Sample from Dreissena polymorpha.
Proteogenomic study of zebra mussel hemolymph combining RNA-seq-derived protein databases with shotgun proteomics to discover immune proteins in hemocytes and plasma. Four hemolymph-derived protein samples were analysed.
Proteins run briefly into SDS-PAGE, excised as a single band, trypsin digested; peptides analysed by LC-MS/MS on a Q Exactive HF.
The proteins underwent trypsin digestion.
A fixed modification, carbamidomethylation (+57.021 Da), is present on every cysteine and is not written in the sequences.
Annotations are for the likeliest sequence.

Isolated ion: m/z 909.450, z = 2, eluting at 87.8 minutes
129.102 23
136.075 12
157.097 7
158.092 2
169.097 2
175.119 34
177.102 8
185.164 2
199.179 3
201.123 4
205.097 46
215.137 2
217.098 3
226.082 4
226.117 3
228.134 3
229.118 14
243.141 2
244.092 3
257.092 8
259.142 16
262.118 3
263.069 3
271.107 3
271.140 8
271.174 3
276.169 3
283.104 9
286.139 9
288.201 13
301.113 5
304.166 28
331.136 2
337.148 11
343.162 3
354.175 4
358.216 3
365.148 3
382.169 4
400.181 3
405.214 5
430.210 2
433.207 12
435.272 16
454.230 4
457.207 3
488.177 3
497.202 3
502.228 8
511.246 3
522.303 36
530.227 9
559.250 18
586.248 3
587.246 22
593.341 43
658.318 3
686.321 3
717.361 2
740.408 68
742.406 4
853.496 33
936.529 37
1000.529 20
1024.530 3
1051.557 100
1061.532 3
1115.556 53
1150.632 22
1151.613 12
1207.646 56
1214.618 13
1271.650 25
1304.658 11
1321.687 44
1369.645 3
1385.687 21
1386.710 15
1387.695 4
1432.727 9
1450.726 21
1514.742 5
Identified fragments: 175.119 y1 +R, 288.201 y2 +I, 435.272 y3 +F, 522.303 y4 +S, 593.341 y5 +A, 740.408 y6 +F, 853.496 y7 +I, 1000.529 y8 +M(+15.99), 1115.556 y9 +D, 1214.618 y10 +V, 1271.650 y11 +G, 1385.687 y12 +N, 1514.742 y13 +E, 205.097 b2 +FG, 304.166 b3 +V, 433.207 b4 +E, 158.092 y1-NH3, 271.174 y2-NH3, 936.529 y8-CH4SO, 1051.557 y9-CH4SO, 1150.632 y10-CH4SO, 1207.646 y11-CH4SO, 1321.687 y12-CH4SO, 1450.726 y13-CH4SO, 530.227 b5-NH3, 587.246 b6-NH3, 686.321 b7-NH3, 177.102 a2, 276.169 a3, 405.214 a4, 129.102 int(GV-CO), 157.097 int(GV), 201.123 int(VE-CO), 226.082 int(EN-H2O), 229.118 int(VE), 244.092 int(EN), 263.069 int(DM(+15.99)), 271.140 int(NGV), 283.104 int(ENG-H2O), 286.139 int(GVE), 301.113 int(ENG), 343.162 int(VEN), 400.181 int(GVEN)
Best match: FGVENGVDM(+15.99)IFASFIR
Match probability: 99%
Matched intensity: 82%
Taxon: Dreissena polymorpha
Precursor neutral mass: 1816.885 Da
Order not shown by the fragments: F1-G2